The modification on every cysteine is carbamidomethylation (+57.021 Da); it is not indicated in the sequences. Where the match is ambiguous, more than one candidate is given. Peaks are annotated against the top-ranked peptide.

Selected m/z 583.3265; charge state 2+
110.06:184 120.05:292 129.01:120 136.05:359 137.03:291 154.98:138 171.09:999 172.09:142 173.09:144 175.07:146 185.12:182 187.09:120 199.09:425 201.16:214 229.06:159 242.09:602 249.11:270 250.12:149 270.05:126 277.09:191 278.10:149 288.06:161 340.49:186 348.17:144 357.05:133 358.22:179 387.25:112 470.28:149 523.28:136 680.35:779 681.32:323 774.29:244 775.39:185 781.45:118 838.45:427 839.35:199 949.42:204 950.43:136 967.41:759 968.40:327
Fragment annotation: a2 (171.09) | y1 (185.12) | b2 (199.09) | y2 (242.09) | y3 (357.05) | y4 (470.28) | y6 (680.35) | y6 isotope (681.32) | y7 (781.45) | y8 (838.45) | y8 isotope (839.35) | y9-H2O (949.42) | y9 (967.41) | y9 isotope (968.40)
Matches:
  VVEGTPLIDGR[+10.0083] [near certain]
PTMs: a heavy SILAC label on R11; Calculated mass: 1164.6378 Da; Precursor error: +0.5 ppm; Matched intensity: 55%; Bonds covered: 8 of 10; Order taken from the database: P6-L7

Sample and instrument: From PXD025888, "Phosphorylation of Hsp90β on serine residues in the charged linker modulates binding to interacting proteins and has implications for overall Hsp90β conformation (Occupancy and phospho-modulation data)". The biological material was derived from Homo sapiens. Spectrometer: Orbitrap Fusion. Low-resolution MS/MS; allow 0.5 m/z on fragment masses.